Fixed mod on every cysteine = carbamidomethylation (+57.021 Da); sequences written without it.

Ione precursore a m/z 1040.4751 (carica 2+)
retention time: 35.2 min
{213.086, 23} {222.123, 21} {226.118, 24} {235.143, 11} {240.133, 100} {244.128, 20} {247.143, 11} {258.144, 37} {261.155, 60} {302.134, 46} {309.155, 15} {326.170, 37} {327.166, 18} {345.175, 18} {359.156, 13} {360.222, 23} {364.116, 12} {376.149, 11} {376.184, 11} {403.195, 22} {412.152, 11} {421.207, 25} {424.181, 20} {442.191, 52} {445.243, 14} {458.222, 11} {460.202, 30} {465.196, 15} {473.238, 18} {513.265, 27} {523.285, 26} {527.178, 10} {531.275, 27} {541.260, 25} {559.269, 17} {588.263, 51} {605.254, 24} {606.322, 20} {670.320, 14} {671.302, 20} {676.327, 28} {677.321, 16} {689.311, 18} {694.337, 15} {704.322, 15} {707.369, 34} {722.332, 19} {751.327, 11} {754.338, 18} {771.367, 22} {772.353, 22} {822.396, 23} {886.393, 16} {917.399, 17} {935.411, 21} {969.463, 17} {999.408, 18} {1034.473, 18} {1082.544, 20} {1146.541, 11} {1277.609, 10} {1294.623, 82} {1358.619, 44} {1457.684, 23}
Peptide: EKSDVYPDLFDTM[+15.9949]YVNK (0.99)
Modifications: oxidation on M13 | Calculated monoisotopic mass: 2078.9507 Da | Precursor error: -7.2 ppm | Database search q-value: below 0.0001 | Protein: Beta-lactamase (Fjoh_4807, A5FAG4) | Residues: 168-184 | Organism: Flavobacterium johnsoniae | Measured neutral mass: 2078.936 Da | Order not shown by the fragments: E1-K2, P7-D8, L9-F10, N16-K17
Ions assigned: 213.086 PD internal | 240.133 b(2)-H2O | 244.128 y(2)-NH3 | 258.144 b(2) | 261.155 y(2) | 302.134 SDV internal | 326.170 PDL internal | 327.166 b(3)-H2O | 345.175 b(3) | 360.222 y(3) | 364.116 DTM[+15.9949] internal | 376.149 YPD internal | 376.184 DLF internal | 412.152 TM[+15.9949]Y internal | 442.191 b(4)-H2O | 460.202 b(4) | 465.196 SDVY internal | 473.238 PDLF internal | 523.285 y(4) | 527.178 DTM[+15.9949]Y internal | 531.275 a(5) | 541.260 b(5)-H2O | 559.269 b(5) | 588.263 PDLFD internal | 606.322 y(5)-CH4SO | 670.320 y(5) | 671.302 y(11)-NH3²⁺ | 689.311 PDLFDT internal | 694.337 a(6) | 704.322 b(6)-H2O | 707.369 y(6)-CH4SO | 722.332 b(6) | 754.338 y(6)-NH3 | 771.367 y(6) | 822.396 y(7)-CH4SO | 886.393 y(7) | 969.463 y(8)-CH4SO | 1082.544 y(9)-CH4SO | 1146.541 y(9) | 1294.623 y(11)-CH4SO | 1358.619 y(11) | 1457.684 y(12)-CH4SO

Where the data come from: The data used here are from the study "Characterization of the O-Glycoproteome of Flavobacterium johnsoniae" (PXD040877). The biological source of the sample is Flavobacterium johnsoniae UW101. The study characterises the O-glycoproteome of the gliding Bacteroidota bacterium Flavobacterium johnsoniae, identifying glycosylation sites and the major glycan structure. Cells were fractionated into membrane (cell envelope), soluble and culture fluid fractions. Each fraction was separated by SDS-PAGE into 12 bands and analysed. The sample: strain: UW101; material: soluble fraction; extract: SDS-PAGE gel bands, trypsin digest. Peptides were produced with trypsin as the protease. The spectra were recorded on Orbitrap Fusion Lumos.